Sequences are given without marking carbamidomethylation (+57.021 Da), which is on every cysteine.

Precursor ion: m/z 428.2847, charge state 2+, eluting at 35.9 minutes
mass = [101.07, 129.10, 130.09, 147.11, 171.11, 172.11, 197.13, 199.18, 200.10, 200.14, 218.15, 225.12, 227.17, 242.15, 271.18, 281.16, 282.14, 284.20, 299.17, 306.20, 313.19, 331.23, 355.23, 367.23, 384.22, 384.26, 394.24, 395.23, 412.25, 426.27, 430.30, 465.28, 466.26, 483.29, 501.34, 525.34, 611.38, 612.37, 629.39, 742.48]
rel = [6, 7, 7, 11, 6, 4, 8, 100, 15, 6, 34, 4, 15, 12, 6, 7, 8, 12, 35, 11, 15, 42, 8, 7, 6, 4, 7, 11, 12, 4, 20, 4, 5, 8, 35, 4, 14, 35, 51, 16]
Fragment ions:
101.07,Imm-Q
129.10,y1-H2O
130.09,y1-NH3
147.11,y1
171.11,int AV
172.11,int QA-CO
199.18,a2
200.10,int QA
200.14,y2-H2O
218.15,y2
227.17,b2
242.15,int LQ
284.20,int AVL
299.17,int QAV
313.19,int LQA
331.23,y3
355.23,b3
412.25,int LQAV
426.27,b4
430.30,y4
501.34,y5
525.34,b5
612.37,y6-NH3
629.39,y6
742.48,y7
Best match: LLQAVLAK
Confidence in the match: near certain, 99%
Mods: none
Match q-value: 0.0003
Precursor neutral mass: 854.555 Da

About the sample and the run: Protease for the digest: trypsin. Fragmentation: HCD; instrument: Orbitrap Fusion Lumos.